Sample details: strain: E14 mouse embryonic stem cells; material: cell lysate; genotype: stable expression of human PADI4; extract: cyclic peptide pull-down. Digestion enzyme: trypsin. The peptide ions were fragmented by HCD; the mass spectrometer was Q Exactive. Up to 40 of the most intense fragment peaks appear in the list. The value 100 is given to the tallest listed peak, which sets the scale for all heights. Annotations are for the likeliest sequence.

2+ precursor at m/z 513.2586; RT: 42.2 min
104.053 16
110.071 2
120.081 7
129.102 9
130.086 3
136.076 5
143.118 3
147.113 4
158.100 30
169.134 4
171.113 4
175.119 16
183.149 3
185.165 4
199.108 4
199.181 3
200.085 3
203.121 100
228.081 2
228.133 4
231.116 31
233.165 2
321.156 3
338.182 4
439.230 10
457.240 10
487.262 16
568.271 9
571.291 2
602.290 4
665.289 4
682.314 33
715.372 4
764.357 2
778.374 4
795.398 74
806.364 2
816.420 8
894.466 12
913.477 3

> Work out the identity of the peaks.
175.119: y1 +R
338.182: y2 +Y
439.230: y3 +T
568.271: y4 +E
682.314: y5 +N
795.398: y6 +L
894.466: y7 +V
231.116: b2 +MV
321.156: y2-NH3
665.289: y5-NH3
778.374: y6-NH3
203.121: a2
228.133: int LN
104.053: immonium M
136.076: immonium Y

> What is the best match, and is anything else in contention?
MVLNETYR
How sure: confident, 99%
Lower-ranked matches: none close
Apparently also in the isolation window: LPTIDPNTR, 2+, precursor 513.78. Ions: y4 487.262, y5 602.290, y6 715.372, y7 816.420, y8 913.477